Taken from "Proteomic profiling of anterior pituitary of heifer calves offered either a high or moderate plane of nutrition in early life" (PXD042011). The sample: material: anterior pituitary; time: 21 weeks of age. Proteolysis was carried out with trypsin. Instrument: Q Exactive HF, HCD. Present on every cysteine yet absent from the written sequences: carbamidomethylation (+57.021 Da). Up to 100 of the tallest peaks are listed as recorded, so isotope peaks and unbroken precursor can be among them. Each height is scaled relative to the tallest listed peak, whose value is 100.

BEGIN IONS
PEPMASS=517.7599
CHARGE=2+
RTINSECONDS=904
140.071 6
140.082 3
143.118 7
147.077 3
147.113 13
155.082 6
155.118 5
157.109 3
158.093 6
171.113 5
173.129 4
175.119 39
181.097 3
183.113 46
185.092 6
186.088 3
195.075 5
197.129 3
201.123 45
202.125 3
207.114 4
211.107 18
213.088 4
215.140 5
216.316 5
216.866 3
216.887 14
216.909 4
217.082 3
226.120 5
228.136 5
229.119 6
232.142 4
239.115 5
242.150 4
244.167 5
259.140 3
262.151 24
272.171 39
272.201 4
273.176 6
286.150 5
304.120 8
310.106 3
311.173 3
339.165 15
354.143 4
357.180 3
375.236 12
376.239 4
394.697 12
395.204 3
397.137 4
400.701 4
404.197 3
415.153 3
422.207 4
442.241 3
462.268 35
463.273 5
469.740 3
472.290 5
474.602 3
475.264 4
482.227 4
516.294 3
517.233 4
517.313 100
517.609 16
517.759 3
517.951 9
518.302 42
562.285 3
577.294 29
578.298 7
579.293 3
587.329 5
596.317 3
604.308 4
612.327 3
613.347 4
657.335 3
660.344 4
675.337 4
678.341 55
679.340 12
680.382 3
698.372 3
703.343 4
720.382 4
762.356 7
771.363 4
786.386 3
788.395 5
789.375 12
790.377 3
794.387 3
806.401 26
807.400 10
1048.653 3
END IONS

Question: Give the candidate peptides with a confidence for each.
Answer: EVQTDSISR, 99%

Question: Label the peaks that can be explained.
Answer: 678.341 is y6+, 201.123 is a2+, 175.119 is y1+, 462.268 is y4+, 577.294 is y5+, 806.401 is y7+, 262.151 is y2+, 211.107 is b2-H2O+, 339.165 is b3-H2O+, 789.375 is y7-NH3+, 394.697 is y7-H2O++, 679.340 is y6+ M+1, 375.236 is y3+, 807.400 is y7+ M+1, 578.298 is y5+ M+1, 158.093 is y1-NH3+, 229.119 is b2+, 228.136 is VQ internal, 463.273 is y4+ M+1, 788.395 is y7-H2O+, 376.239 is y3+ M+1, 202.125 is a2+ M+1, 790.377 is y7-NH3+ M+1, 157.109 is y1-H2O+, 217.082 is TD internal, 357.180 is b3+, 517.759 is p++

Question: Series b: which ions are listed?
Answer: b2 and b3.